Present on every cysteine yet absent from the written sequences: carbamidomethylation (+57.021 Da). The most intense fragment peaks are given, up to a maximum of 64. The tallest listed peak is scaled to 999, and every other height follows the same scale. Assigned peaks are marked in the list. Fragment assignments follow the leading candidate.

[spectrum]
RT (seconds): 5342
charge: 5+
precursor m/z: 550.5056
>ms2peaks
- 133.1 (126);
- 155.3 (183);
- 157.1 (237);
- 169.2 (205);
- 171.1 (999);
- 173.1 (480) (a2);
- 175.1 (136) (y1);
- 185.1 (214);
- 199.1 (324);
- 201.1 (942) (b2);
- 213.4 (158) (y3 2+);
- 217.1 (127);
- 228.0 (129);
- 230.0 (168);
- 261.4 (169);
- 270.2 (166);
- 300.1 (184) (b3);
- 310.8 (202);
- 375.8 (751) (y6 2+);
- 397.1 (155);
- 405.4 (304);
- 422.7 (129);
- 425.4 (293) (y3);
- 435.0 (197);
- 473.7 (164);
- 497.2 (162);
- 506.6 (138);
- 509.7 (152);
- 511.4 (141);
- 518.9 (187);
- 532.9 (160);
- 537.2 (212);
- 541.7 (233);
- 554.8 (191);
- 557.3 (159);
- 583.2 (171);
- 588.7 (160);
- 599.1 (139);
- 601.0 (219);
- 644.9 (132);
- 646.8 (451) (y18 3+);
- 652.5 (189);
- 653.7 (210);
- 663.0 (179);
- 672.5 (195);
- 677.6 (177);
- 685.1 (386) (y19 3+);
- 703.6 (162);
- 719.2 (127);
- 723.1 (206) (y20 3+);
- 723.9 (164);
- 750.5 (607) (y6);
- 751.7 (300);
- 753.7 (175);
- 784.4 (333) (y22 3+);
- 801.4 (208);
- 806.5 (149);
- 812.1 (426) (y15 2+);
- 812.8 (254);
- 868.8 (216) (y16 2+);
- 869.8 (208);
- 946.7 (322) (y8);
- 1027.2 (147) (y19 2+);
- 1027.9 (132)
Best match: AEVVALIDAMLGSRPHAAPVPLDHLR
Assignment confidence: 99%
Mass error: +0.4 ppm
Matched intensity: 39%
Bond coverage: 12 of 25
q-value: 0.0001
Stretches of unproven order: A1-E2, A5-L6, A9-M10, G12-A18, P19-V20, P21-D23, H24-L25

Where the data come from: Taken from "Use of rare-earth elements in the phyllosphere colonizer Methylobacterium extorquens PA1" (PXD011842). The sample was taken from Methylorubrum extorquens PA1. Experimental condition: strain: PA1; material: bacterial cells. Proteins were cut into peptides with trypsin. Instrument used: Orbitrap Fusion. Fragmentation used: HCD. Expect fragment mass errors of up to 0.5 m/z.